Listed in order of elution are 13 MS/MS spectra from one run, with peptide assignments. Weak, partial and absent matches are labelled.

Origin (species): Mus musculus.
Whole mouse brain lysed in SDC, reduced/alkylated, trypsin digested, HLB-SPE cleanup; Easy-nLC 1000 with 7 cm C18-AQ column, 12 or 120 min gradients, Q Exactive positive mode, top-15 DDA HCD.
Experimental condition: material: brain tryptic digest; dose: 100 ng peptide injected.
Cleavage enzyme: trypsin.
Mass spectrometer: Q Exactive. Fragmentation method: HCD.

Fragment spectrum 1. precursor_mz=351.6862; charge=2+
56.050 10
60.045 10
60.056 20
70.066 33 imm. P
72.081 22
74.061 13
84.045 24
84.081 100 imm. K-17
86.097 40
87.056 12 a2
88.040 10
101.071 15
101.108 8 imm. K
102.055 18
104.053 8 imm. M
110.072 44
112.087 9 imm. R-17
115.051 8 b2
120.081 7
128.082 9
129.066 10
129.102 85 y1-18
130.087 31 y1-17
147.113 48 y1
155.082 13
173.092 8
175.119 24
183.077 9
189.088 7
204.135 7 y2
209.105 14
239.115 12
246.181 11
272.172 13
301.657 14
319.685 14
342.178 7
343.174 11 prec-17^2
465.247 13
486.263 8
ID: GGMRPGK
ID confidence: strong
Next best: -
Calculated monoisotopic mass: 701.3643 Da | Intensity explained: 46% | Bonds covered: 3 of 6 | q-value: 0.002 | Neutral mass: 701.358 Da | Residues whose order the peaks leave open: M3-P5

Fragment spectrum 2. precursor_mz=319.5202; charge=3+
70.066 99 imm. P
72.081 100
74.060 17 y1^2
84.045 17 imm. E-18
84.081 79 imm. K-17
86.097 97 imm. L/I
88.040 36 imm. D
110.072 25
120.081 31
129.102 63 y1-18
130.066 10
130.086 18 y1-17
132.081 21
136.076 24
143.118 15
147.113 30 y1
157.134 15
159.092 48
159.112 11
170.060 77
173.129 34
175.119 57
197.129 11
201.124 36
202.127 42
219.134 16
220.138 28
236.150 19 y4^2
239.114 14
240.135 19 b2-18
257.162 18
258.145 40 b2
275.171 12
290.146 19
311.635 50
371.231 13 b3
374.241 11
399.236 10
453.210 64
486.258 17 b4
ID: EKLDNLPK
ID confidence: strong
Next best: -
Calculated monoisotopic mass: 955.5338 Da | Intensity explained: 41% | Bonds covered: 4 of 7 | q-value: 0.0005 | Source protein: Ankyrin repeat and EF-hand domain-containing protein 1 (Ankef1, Q9D2J7) | Residues: 645-652 | Neutral mass: 955.539 Da | Residues whose order the peaks leave open: E1-K2, N5-P7

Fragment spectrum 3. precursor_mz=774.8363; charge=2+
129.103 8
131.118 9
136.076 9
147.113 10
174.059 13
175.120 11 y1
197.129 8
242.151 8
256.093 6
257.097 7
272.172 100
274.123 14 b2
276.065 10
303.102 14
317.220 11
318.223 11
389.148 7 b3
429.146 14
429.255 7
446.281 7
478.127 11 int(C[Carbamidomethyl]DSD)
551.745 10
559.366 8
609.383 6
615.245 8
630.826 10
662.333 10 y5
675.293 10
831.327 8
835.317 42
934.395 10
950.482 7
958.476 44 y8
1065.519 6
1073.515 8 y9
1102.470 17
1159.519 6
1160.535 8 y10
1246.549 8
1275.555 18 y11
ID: IC[Carbamidomethyl]DSDPAQMENIR
ID confidence: strong
Next best: -
Calculated monoisotopic mass: 1547.6708 Da | Intensity explained: 24% | Bonds covered: 6 of 12 | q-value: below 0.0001 | Source protein: Adhesion G protein-coupled receptor L3 (Adgrl3, Q80TS3) | Residues: 133-145 | Neutral mass: 1547.658 Da | Residues whose order the peaks leave open: I1-C2, P6-Q8, M9-I12

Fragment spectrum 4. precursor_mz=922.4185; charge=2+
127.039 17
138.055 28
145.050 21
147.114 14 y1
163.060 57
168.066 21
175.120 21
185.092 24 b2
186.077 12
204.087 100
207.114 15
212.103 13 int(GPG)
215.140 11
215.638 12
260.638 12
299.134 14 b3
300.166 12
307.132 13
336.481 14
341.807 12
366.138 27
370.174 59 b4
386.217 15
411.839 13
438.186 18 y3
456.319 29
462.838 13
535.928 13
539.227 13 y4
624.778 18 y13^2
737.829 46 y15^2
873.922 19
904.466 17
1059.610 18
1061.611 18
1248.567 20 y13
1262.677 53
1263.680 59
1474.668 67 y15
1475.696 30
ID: SPNAPEGPGPAGMAATC[Carbamidomethyl]MK
ID confidence: strong
Next best: -
Calculated monoisotopic mass: 1842.8063 Da | Intensity explained: 31% | Bonds covered: 7 of 18 | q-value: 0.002 | Neutral mass: 1842.822 Da | Residues whose order the peaks leave open: S1-P2, P5-E6, G7-A15, C17-M18

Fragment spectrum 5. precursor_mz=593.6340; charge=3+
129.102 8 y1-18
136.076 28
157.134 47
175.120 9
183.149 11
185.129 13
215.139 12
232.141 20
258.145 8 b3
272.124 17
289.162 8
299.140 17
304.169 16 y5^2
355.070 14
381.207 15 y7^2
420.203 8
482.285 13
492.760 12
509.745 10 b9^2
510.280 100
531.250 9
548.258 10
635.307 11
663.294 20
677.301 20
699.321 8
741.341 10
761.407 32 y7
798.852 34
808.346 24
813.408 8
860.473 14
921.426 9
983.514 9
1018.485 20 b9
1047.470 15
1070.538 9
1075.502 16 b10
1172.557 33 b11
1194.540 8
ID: AVSSC[Carbamidomethyl]QEKKGPQGFQK
ID confidence: weak
Next best: -
Neutral mass: 1777.880 Da

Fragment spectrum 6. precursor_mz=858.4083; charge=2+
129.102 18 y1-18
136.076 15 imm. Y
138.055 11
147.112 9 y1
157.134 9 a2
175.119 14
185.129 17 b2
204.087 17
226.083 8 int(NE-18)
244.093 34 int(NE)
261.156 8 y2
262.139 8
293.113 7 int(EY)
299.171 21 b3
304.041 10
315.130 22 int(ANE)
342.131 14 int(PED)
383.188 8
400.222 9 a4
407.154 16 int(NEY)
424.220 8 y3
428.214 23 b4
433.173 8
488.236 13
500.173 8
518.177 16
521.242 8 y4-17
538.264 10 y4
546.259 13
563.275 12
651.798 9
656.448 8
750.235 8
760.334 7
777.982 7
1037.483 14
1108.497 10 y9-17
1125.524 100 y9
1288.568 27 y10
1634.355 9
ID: IANEYPEDFVNYNK
ID confidence: very strong
Next best: -
Calculated monoisotopic mass: 1714.7839 Da | Intensity explained: 66% | Bonds covered: 8 of 13 | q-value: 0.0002 | Source protein: Inactive phospholipase C-like protein 1 (Plcl1, Q3USB7) | Residues: 624-637 | Neutral mass: 1714.802 Da | Residues whose order the peaks leave open: I1-A2, P6-V10

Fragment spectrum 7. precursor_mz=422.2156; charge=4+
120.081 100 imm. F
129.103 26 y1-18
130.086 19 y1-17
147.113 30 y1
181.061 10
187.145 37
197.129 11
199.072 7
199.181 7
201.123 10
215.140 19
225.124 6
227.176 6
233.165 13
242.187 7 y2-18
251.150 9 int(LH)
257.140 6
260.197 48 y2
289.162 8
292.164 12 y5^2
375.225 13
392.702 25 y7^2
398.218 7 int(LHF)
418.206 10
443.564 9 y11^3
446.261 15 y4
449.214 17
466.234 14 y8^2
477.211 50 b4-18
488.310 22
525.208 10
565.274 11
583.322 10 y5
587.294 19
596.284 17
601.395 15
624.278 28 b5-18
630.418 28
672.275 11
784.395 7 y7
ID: EDLHFLFSNHGEIK
ID confidence: very strong
Next best: -
Calculated monoisotopic mass: 1684.8209 Da | Intensity explained: 57% | Bonds covered: 7 of 13 | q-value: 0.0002 | Source protein: Lupus La protein homolog (Ssb, P32067) | Residues: 246-259 | Neutral mass: 1684.833 Da | Residues whose order the peaks leave open: E1-L3, H4-L6, S8-N9, G11-E12

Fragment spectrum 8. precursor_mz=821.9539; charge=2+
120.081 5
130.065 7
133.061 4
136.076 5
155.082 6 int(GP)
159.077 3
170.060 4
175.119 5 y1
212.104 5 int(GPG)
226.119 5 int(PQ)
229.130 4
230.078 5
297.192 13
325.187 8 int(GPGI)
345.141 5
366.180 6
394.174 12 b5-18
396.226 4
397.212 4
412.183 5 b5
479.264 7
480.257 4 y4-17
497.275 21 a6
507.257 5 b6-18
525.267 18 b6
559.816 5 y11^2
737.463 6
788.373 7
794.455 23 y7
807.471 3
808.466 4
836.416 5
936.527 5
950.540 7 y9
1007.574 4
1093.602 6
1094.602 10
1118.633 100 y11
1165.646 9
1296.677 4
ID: EAGPGIPAGVPSLPQPR
ID confidence: strong
Next best: -
Calculated monoisotopic mass: 1641.8839 Da | Intensity explained: 62% | Bonds covered: 5 of 16 | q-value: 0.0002 | Source protein: Spectrin beta chain (Sptbn4, Q8VIE5) | Residues: 2330-2346 | Neutral mass: 1641.893 Da | Residues whose order the peaks leave open: E1-G5, P7-A8, G9-V10, P11-P16

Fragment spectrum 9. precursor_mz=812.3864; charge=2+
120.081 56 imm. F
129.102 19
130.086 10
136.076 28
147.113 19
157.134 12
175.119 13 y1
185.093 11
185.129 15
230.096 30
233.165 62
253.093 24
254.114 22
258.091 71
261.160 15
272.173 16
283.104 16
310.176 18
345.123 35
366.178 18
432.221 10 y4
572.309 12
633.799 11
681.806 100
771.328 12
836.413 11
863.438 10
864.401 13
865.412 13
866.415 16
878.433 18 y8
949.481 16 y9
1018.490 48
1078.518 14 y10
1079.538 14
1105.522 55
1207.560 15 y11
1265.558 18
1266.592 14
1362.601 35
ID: AMTLEEAEAFVGAER
ID confidence: strong
Next best: -
Calculated monoisotopic mass: 1622.7610 Da | Intensity explained: 15% | Bonds covered: 6 of 14 | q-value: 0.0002 | Neutral mass: 1622.758 Da | Residues whose order the peaks leave open: A1-L4, E8-V11, G12-E14
Further peaks fit a co-eluting peptide: FIPC[Carbamidomethyl]SPFSDYVYK, 2+, precursor 811.88. Ions: y1 147.113, b2 261.160, y2 310.176, y4 572.309, y8 1018.490, y9 1105.522, y10 1265.558, y11 1362.601

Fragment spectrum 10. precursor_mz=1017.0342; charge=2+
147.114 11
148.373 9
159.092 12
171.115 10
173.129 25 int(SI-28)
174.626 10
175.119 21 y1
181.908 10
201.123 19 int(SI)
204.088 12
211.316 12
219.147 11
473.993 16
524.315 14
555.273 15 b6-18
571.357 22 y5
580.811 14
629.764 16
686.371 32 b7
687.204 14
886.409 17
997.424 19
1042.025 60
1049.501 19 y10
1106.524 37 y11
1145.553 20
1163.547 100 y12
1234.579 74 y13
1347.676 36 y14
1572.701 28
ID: SGSIVELLAGGGSSC[Carbamidomethyl]SPVLSR
ID confidence: strong
Next best: -
Calculated monoisotopic mass: 2032.0259 Da | Intensity explained: 56% | Bonds covered: 7 of 20 | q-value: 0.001 | Source protein: Huntingtin (Htt, P42859) | Residues: 396-416 | Neutral mass: 2032.054 Da | Residues whose order the peaks leave open: S1-L7, G12-S16, P17-S20

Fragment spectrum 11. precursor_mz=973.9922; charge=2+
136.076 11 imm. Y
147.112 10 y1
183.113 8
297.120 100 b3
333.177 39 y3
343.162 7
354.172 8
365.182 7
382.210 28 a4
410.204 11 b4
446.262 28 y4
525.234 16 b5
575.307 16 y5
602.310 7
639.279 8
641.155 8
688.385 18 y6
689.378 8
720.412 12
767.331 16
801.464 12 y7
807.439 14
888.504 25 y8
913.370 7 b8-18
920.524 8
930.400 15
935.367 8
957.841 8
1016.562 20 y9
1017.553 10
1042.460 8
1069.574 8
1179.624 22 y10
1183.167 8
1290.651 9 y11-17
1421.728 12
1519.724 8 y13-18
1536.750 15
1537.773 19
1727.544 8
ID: [Gln->pyro-Glu]-QGQIDDQYQSLLELGEK
ID confidence: strong
Next best: -
Calculated monoisotopic mass: 1945.9269 Da | Intensity explained: 63% | Bonds covered: 12 of 16 | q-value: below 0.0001 | Source protein: Spectrin alpha chain, non-erythrocytic 1 (Sptan1, B7ZWK3) | Residues: 1046-1062 | Neutral mass: 1945.970 Da | Residues whose order the peaks leave open: Q1-Q3, D6-Q7, G15-E16

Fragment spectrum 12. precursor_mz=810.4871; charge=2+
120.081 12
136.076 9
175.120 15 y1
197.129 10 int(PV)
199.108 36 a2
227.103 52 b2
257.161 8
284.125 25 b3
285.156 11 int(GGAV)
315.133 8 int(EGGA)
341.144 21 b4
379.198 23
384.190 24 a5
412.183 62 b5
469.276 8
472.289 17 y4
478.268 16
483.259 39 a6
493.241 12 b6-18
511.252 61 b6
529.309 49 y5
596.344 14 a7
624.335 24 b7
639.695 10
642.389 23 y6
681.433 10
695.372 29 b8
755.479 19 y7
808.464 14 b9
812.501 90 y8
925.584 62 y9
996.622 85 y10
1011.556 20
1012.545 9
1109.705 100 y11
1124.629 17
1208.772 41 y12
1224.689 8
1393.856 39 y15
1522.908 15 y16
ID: PEGGAVLALGLLGPVTR
ID confidence: strong
Next best: -
Calculated monoisotopic mass: 1618.9406 Da | Intensity explained: 87% | Bonds covered: 14 of 16 | Neutral mass: 1618.960 Da | Residues whose order the peaks leave open: P14-T16

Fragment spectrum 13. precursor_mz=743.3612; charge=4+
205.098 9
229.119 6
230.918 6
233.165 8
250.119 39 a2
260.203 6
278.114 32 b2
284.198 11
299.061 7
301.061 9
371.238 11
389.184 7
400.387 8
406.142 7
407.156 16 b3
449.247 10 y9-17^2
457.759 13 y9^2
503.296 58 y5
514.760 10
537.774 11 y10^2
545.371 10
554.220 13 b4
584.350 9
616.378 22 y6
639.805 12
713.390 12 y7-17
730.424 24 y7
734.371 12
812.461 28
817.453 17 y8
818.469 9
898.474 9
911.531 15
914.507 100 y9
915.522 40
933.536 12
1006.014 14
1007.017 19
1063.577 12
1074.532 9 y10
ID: NYEFM[Oxidation]WNPHLGYILTC[Carbamidomethyl]PSNLGTGLR picked at isotope +1
ID confidence: strong
Next best: -
Calculated monoisotopic mass: 2968.4000 Da | Intensity explained: 55% | Bonds covered: 9 of 24 | Neutral mass: 2969.416 Da (M+1 peak) | Residues whose order the peaks leave open: N1-Y2, M5-T15, G21-R25